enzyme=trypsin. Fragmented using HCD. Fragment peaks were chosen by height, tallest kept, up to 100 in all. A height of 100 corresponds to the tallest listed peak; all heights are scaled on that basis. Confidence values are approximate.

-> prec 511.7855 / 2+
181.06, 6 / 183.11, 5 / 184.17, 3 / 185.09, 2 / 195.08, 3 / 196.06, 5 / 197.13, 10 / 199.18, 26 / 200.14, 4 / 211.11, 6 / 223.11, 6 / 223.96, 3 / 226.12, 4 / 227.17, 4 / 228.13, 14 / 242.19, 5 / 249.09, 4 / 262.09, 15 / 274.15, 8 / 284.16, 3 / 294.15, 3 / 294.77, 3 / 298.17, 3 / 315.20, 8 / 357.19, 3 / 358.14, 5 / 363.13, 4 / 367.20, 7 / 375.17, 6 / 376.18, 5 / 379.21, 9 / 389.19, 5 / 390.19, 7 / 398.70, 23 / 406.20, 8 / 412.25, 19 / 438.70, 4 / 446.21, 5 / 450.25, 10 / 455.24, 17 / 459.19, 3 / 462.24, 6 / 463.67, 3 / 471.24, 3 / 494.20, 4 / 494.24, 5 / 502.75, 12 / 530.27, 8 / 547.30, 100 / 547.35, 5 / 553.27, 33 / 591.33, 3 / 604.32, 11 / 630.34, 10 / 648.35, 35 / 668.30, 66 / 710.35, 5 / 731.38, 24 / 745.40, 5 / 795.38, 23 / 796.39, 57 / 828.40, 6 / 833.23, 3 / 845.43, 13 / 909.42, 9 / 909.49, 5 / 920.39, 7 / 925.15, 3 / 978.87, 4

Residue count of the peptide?
9 residues long.

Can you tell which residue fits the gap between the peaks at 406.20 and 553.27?
Gap: 147.07 | Match: phenylalanine (F) | Residue mass: 147.07

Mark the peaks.
199.18: a2; 227.17: b2; 390.19: y7-NH3²⁺; 398.70: y7²⁺; 406.20: y4; 455.24: y8²⁺; 553.27: y5; 668.30: y6; 796.39: y7

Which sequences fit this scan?
* ILKDFSGSR (almost certain)
Looks chimeric with: INM[+15.9949]TPAGFR, charge 2, m/z 511.76; its peaks: 228.13: b2; 375.17: b3; 379.21: y3; 450.25: y4; 547.30: y5; 648.35: y6; 795.38: y7